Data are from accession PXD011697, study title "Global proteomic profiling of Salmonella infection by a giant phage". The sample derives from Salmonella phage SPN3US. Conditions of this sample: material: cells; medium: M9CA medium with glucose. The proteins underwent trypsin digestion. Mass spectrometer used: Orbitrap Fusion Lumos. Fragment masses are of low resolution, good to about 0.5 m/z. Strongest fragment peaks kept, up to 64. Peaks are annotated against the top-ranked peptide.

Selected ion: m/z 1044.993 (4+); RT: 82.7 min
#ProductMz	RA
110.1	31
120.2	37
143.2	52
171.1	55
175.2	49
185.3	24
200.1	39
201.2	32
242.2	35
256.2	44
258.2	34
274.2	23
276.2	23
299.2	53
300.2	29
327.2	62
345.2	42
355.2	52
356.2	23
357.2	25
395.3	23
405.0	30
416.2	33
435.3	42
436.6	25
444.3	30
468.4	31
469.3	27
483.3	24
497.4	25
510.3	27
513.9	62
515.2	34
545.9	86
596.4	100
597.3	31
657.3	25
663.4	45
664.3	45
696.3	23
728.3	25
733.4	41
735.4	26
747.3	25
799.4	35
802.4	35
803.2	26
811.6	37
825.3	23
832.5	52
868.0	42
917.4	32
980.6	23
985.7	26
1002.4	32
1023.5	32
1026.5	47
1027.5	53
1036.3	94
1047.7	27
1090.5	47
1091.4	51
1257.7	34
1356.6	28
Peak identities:
  175.2 y1 +R
  510.3 y4 +TSM[Oxidation]
  657.3 y5 +F
  728.3 y6 +A
  799.4 y7 +A
  1090.5 y10 +PGH
  596.4 y11++ +T
  733.4 y20+++
  171.1 b2 +VA
  258.2 b3 +S
  444.3 b5 +GE
  515.2 b6 +A
  1047.7 b21++
  143.2 a2
  497.4 y9++ or b6-H2O
  825.3 b10-H2O or b17++
  110.1 H immonium
  120.2 F immonium
Leading candidate: VASGEAGGITQHIGAYHVETDNGMITFLDTPGHAAFTSM[Oxidation]R with an M+1 precursor, 65%; alternatively VASGEAGGITQHIGAYHVETDN[Deamidated]GMITFLDTPGHAAFTSM[Oxidation]R, 15%